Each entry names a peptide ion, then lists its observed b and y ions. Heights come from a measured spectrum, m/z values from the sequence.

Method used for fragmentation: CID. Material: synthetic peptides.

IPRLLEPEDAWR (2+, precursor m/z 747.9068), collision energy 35
mz 361.1983 intensity 3 (y2)
mz 367.2452 intensity 5 (b3)
mz 432.2354 intensity 81 (y3)
mz 480.3293 intensity 2 (b4)
mz 532.2928 intensity 2 (b9^2+)
mz 547.2623 intensity 20 (y4)
mz 564.7878 intensity 1 (y9^2+)
mz 567.8113 intensity 1 (b10^2+)
mz 593.4133 intensity 8 (b5)
mz 642.8384 intensity 40 (y10^2+)
mz 660.8510 intensity 2 (b11^2+)
mz 676.3049 intensity 4 (y5)
mz 691.3647 intensity 12 (y11^2+)
mz 722.4559 intensity 56 (b6)
mz 773.3577 intensity 61 (y6)
mz 902.4003 intensity 6 (y7)
mz 948.5513 intensity 17 (b8)
mz 1015.4843 intensity 9 (y8)
mz 1063.5782 intensity 100 (b9)
mz 1128.5684 intensity 19 (y9)
mz 1134.6154 intensity 15 (b10)
mz 1320.6947 intensity 10 (b11)

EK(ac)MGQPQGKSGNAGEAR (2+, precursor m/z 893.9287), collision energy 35
mz 300.1554 intensity 3 (b2)
mz 431.1959 intensity 4 (b3)
mz 432.2201 intensity 3 (y4)
mz 503.2572 intensity 12 (y5)
mz 586.2944 intensity 11 (y12^2+)
mz 616.2759 intensity 4 (b5)
mz 617.3002 intensity 3 (y6)
mz 642.8037 intensity 5 (b12^2+)
mz 650.3237 intensity 2 (y13^2+)
mz 674.3217 intensity 6 (y7)
mz 678.8344 intensity 6 (y14^2+)
mz 744.3546 intensity 25 (y15^2+)
mz 761.3536 intensity 38 (y8)
mz 771.3543 intensity 2 (b15^2+)
mz 829.4073 intensity 18 (y16^2+)
mz 841.3873 intensity 3 (b7)
mz 946.4701 intensity 13 (y10)
mz 1026.5037 intensity 3 (b9)
mz 1074.5287 intensity 2 (y11)
mz 1171.5814 intensity 100 (y12)
mz 1284.6001 intensity 2 (b12)
mz 1299.6400 intensity 3 (y13)
mz 1356.6615 intensity 9 (y14)
mz 1487.7019 intensity 1 (y15)
mz 1541.7013 intensity 6 (b15)
mz 1612.7384 intensity 2 (b16)

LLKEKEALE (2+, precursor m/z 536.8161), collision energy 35
mz 227.1754 intensity 14 (b2)
mz 242.6601 intensity 5 (b4^2+)
mz 261.1445 intensity 10 (y2)
mz 332.1816 intensity 1 (y3)
mz 355.2704 intensity 3 (b3)
mz 371.2289 intensity 3 (b6^2+)
mz 406.7475 intensity 6 (b7^2+)
mz 423.7320 intensity 100 (y7^2+)
mz 461.2242 intensity 4 (y4)
mz 463.2895 intensity 57 (b8^2+)
mz 480.2740 intensity 43 (y8^2+)
mz 484.3130 intensity 13 (b4)
mz 589.3192 intensity 12 (y5)
mz 612.4079 intensity 5 (b5)
mz 718.3618 intensity 39 (y6)
mz 741.4505 intensity 5 (b6)
mz 812.4876 intensity 23 (b7)
mz 846.4567 intensity 54 (y7)
mz 925.5717 intensity 22 (b8)
mz 959.5408 intensity 3 (y8)